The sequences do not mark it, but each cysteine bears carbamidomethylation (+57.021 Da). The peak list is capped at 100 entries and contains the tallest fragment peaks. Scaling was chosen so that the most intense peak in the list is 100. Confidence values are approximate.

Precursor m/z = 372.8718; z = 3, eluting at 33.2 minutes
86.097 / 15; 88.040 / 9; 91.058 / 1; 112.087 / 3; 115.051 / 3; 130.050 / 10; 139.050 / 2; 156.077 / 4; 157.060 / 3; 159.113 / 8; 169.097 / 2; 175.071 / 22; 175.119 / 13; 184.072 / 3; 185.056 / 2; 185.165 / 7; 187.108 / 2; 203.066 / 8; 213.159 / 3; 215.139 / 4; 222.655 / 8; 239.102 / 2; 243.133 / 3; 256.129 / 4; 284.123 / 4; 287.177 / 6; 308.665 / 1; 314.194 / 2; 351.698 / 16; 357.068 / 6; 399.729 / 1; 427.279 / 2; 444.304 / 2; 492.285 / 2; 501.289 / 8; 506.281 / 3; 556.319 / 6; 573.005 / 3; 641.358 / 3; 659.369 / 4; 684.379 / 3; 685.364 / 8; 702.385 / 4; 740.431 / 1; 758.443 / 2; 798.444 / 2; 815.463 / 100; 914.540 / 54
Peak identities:
- y1, 175.12
- y3, 444.30
- y3²⁺, 222.66
- y4²⁺, 287.18
- y5, 702.39
- y5²⁺, 351.70
- y7, 914.54
- y8²⁺, 501.29
- b2, 203.07
- y2-NH3, 314.19
- y3-NH3, 427.28
- y4-NH3, 556.32
- y5-H2O, 684.38
- y5-NH3, 685.36
- y6-NH3, 798.44
- y6-NH3²⁺, 399.73
- y8-H2O²⁺, 492.29
- b2-H2O, 185.06
- b3-H2O, 284.12
- a1, 88.04
- a2, 175.07
- internal-SV-CO, 159.11
- internal-SV-H2O, 169.10
- internal-VL-CO, 185.17
- internal-SV, 187.11
- internal-VL, 213.16
- internal-LE-CO, 215.14
- internal-LE, 243.13
- immonium L/I, 86.10
- immonium R-NH3, 112.09
Top hit: DSVLEEIRR
Assignment confidence: 0.99
Modified residues: none; Calculated monoisotopic mass: 1115.5935 Da; Error: +0.1 ppm; Share of listed intensity explained: 60%; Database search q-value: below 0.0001; Source protein: Histone deacetylase interacting domain-containing protein (SMACR_05784, A0A8S8ZG17); Measured neutral mass: 1115.594 Da

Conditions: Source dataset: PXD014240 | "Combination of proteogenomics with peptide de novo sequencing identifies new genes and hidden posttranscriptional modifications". Sampled organism(s): Sordaria macrospora. Digestion protease: trypsin.